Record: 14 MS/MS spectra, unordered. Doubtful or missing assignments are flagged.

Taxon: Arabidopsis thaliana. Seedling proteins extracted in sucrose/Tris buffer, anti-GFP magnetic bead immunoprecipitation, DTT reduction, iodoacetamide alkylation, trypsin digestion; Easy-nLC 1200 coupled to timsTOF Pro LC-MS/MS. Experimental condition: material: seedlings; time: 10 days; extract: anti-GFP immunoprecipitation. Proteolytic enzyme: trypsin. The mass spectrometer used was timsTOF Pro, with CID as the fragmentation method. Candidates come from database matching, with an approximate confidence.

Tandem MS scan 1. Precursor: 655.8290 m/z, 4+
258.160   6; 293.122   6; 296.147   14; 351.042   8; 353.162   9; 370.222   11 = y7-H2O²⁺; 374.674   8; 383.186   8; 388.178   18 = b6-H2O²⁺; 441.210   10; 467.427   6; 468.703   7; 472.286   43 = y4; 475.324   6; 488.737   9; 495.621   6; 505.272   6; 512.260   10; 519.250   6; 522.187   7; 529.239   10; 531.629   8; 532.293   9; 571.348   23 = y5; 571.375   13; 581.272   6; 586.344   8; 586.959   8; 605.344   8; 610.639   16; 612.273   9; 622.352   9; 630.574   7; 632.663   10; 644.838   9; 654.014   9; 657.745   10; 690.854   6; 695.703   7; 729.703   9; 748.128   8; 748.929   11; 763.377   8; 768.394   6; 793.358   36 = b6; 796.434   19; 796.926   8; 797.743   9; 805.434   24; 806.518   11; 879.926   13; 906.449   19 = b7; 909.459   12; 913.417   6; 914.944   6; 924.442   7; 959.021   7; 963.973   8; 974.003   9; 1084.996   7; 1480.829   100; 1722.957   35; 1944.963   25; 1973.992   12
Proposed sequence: YERNETLEPSK[+57.0215]MVGDGSVVPVEK (less likely) / YERNETLEPSKM[+57.0215]VGDGSVVPVEK (less likely) / YERNETLE[+57.0215]PSKMVGDGSVVPVEK (less likely) / YERNETLEPSKMVGD[+57.0215]GSVVPVEK (less likely)
Neutral mass: 2619.287 Da

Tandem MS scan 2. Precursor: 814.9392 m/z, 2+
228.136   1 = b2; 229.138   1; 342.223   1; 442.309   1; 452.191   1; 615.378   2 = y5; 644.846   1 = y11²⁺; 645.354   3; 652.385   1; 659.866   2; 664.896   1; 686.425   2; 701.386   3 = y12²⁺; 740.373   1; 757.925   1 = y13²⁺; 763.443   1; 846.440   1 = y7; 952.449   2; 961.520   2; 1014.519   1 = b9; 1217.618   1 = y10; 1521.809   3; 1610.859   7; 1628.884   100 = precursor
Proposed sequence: [+57.0215]-GLIAEKNC[+57.0215]APIMVR (less likely)
Neutral mass: 1627.864 Da

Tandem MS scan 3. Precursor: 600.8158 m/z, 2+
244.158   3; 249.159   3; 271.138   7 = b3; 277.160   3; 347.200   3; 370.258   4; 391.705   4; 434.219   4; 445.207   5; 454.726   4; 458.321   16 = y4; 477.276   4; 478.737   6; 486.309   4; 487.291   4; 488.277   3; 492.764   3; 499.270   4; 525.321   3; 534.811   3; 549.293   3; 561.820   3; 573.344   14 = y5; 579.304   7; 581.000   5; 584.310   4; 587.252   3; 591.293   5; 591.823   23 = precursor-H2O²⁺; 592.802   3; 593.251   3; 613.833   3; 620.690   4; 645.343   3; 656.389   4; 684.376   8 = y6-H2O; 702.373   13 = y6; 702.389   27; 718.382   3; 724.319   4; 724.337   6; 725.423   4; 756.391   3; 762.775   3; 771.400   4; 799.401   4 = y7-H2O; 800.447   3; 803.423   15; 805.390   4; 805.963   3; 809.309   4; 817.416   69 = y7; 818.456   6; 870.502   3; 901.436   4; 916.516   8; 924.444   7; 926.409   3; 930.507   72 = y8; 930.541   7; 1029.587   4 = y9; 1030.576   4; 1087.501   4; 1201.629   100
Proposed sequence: [+57.0215]-GGVIDEDALVR (less likely)
Neutral mass: 1199.617 Da

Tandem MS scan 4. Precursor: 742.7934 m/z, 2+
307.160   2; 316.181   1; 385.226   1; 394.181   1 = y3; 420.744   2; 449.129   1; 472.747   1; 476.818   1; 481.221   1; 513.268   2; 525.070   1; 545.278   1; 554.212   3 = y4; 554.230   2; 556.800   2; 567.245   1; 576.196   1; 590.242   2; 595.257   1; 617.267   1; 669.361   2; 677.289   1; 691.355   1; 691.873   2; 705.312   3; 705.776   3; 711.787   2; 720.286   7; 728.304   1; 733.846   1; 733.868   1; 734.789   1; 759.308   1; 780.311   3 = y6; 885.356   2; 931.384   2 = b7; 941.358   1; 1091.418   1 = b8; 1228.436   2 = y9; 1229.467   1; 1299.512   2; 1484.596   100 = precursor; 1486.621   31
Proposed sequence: K[+57.0215]AC[+57.0215]QC[+57.0215]PEC[+57.0215]SC[+57.0215]K (less likely)
Neutral mass: 1483.572 Da

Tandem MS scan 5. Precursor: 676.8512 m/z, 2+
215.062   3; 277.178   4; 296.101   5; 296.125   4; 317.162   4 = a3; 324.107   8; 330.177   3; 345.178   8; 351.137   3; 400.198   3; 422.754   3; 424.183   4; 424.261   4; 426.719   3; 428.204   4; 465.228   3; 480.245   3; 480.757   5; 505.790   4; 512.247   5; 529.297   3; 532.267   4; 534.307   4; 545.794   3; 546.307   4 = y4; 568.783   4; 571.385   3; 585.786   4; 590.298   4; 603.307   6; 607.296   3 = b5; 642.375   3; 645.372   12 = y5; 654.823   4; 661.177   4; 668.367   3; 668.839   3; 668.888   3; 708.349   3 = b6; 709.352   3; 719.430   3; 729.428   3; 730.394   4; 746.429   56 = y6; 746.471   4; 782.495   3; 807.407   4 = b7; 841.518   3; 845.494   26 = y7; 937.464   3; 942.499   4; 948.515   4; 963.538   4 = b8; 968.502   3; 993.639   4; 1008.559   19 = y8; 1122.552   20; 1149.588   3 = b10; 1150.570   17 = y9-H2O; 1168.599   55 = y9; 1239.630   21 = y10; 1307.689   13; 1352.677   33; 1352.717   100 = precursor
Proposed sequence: IAC[+57.0215]YVTVRGEK[+57.0215] (about even) / IAC[+57.0215]YVTVRGE[+57.0215]K (less likely)
Neutral mass: 1351.688 Da

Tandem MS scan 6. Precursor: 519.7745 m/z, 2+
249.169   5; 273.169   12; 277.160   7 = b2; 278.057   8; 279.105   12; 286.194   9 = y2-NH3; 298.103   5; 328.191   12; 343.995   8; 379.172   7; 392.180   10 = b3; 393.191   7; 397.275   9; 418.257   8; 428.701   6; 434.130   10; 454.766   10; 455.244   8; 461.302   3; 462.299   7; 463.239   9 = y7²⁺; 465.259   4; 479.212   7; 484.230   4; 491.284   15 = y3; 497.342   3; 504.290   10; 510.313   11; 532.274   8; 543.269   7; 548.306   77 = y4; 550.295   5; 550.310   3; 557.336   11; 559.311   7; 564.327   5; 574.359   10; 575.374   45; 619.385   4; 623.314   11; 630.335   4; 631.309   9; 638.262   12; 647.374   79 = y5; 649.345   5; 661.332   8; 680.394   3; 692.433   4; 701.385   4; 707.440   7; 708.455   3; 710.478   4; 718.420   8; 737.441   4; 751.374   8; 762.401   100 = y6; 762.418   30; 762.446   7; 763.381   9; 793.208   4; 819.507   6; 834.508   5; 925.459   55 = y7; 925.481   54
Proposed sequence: IYDVGM[+57.0215]KR (about even) / IYDVGMK[+57.0215]R (less likely)
Neutral mass: 1037.534 Da

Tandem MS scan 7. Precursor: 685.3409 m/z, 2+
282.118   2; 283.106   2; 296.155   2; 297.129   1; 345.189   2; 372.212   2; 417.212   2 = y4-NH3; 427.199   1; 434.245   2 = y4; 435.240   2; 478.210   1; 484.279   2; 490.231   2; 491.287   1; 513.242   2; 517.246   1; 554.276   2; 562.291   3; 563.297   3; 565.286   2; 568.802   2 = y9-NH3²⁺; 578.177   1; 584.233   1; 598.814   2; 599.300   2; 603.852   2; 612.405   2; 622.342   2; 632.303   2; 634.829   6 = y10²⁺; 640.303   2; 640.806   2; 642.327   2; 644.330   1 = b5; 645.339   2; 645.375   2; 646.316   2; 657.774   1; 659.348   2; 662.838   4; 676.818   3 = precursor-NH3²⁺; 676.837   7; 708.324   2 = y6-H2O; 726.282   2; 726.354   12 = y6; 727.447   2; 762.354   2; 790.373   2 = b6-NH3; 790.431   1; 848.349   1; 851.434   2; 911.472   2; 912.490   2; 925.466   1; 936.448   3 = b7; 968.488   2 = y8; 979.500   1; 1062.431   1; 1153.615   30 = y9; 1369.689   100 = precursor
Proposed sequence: TDK[+57.0215]NKYESTAR (less likely) / TDKNK[+57.0215]YESTAR (less likely)
Neutral mass: 1368.667 Da

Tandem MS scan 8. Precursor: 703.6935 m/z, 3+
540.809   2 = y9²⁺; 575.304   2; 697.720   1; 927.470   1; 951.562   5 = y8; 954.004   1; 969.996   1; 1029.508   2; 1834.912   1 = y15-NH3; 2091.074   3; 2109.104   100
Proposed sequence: [+57.0215]-VTERELEDEFRAFGVVR (less likely)
Neutral mass: 2108.059 Da

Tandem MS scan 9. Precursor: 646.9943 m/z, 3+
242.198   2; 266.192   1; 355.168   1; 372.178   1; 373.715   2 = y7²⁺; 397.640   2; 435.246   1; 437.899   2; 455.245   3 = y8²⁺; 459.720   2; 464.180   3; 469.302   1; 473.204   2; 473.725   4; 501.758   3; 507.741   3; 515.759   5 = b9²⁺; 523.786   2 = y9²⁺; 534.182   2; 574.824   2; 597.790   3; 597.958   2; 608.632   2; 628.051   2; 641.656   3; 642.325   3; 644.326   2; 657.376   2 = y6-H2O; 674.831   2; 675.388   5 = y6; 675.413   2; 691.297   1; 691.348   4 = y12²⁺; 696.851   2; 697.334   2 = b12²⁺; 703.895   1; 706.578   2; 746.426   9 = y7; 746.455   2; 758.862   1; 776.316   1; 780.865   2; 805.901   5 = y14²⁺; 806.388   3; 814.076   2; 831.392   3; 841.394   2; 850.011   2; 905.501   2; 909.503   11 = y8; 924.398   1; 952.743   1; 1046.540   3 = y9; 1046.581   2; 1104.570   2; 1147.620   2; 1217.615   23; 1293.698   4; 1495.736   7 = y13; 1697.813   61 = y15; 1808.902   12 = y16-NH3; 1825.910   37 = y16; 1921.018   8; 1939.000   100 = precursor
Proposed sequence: LKSN[+0.9840]NYATHYAESVKGR (more likely than not) / LKSNN[+0.9840]YATHYAESVKGR (less likely)
Neutral mass: 1937.961 Da

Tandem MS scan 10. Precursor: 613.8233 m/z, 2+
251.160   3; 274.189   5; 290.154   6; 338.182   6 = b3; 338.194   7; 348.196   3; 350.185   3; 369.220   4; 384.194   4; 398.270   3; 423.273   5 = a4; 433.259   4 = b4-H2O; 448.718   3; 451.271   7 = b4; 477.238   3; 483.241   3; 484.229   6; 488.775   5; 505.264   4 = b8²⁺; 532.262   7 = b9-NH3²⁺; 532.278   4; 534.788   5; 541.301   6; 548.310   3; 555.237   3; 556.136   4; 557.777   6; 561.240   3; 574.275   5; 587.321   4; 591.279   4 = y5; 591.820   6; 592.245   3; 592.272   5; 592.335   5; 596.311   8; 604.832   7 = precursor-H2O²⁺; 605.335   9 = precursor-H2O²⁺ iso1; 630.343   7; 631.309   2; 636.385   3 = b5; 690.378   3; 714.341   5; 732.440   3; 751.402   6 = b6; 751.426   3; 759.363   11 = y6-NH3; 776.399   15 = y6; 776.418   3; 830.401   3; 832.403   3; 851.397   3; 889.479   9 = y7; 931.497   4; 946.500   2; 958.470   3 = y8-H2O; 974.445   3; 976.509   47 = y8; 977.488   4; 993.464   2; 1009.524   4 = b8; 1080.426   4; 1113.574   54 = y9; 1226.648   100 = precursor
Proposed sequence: LHSIK[+57.0215]DEEAK (more likely than not)
Neutral mass: 1225.632 Da

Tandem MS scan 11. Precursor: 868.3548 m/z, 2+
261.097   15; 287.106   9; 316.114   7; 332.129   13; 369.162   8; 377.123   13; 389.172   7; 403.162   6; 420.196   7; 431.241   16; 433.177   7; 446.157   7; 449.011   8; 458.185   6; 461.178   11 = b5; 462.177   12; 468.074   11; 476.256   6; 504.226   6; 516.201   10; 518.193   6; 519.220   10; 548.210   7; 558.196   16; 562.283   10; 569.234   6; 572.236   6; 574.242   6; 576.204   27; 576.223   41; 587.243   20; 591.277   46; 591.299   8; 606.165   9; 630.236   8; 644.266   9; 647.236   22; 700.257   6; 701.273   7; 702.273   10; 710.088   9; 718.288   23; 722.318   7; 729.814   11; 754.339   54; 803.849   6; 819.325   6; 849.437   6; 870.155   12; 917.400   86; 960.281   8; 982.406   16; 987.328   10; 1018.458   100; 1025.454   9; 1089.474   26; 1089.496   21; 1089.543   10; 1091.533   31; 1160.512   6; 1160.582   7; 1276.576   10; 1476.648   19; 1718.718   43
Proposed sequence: QMGSGKDMMGMFGGGDK as its M+2 isotope (about even) / Q[+0.9840]MGSGKDMMGMFGGGDK as its M+1 isotope (less likely)
Neutral mass: 1734.695 Da (M+2 peak)

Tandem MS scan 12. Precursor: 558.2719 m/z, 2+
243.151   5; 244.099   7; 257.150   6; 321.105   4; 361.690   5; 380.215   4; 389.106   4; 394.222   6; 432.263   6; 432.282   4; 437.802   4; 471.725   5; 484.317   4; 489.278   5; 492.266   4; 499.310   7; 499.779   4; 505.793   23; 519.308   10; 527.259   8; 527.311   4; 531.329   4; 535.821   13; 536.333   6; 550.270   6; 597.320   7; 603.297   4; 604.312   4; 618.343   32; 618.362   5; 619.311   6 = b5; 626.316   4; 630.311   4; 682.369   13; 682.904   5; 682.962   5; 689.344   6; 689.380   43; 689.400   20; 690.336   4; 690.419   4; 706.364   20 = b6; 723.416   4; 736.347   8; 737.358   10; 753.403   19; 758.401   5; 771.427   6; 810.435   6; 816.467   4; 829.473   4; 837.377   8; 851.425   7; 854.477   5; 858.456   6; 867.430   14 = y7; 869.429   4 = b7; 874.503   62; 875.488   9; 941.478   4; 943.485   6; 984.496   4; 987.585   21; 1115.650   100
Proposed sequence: FTGK[+57.0215]QSYDL (less likely) / [+57.0215]-FTGKQSYDL (less likely)
Neutral mass: 1114.529 Da

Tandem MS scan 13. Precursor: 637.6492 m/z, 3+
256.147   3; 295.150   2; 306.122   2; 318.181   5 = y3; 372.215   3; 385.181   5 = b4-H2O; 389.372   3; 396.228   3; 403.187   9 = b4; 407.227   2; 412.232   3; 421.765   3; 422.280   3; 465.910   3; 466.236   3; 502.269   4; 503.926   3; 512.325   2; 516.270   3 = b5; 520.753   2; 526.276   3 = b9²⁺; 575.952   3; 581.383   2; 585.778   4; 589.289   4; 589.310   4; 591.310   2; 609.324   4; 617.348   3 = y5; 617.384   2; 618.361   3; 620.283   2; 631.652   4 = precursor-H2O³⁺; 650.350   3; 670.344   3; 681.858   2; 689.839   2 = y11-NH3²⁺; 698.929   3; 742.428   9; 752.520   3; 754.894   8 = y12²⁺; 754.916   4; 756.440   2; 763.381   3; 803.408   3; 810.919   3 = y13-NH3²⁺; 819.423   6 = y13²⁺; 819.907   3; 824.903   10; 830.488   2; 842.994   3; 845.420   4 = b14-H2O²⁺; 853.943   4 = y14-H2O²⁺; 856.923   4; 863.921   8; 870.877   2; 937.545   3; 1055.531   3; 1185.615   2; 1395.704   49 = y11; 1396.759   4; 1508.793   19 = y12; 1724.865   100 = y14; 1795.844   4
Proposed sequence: SVSELPIMH[+57.0215]QDWLNGK (less likely) / SVSELPIM[+57.0215]HQDWLNGK (less likely)
Neutral mass: 1909.926 Da

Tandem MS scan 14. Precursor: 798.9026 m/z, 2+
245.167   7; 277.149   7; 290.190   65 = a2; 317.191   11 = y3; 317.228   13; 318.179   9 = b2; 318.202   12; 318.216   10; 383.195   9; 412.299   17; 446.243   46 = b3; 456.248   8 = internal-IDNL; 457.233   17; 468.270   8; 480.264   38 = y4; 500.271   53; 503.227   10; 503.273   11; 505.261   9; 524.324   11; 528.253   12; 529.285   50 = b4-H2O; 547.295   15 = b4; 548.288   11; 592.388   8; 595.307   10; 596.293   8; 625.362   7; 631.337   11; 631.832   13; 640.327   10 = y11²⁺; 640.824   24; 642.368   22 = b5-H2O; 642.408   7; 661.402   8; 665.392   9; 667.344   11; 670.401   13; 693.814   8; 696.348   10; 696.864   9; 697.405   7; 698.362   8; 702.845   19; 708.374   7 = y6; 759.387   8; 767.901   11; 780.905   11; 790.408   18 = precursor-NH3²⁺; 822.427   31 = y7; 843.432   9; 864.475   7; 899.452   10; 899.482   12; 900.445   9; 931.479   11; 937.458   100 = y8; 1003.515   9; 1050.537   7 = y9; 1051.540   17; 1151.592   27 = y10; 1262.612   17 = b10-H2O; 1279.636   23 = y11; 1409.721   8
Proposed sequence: [+57.0215]-LFQTIDNLDYAAR (more likely than not)
Neutral mass: 1595.791 Da